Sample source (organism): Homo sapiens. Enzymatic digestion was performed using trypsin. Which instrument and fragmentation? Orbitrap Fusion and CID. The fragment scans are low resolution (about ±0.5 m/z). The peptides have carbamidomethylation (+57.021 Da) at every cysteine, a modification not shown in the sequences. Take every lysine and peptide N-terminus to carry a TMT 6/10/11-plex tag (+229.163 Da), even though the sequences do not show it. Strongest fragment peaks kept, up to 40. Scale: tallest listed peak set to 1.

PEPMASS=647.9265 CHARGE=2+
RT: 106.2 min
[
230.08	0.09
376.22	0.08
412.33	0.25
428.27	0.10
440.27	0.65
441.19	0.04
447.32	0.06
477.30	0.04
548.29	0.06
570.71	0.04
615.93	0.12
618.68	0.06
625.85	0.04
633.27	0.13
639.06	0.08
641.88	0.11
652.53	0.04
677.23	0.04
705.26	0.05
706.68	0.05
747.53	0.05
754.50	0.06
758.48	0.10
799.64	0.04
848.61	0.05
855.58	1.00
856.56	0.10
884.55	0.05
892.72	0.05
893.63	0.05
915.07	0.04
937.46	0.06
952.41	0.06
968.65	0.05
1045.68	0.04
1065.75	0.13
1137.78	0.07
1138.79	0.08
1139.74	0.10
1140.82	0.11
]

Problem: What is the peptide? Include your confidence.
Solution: PLPPLTAK
Certainty: 99%

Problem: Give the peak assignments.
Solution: y1 at 376.22, a2 at 412.33, y6++ at 428.27, b2 at 440.27, b2 isotope at 441.19, y2 at 447.32, y3 at 548.29, parent-H2O++ at 639.06, b5 at 747.53, y5 at 758.48, b6 at 848.61, y6 at 855.58, y6 isotope at 856.56, y7 at 968.65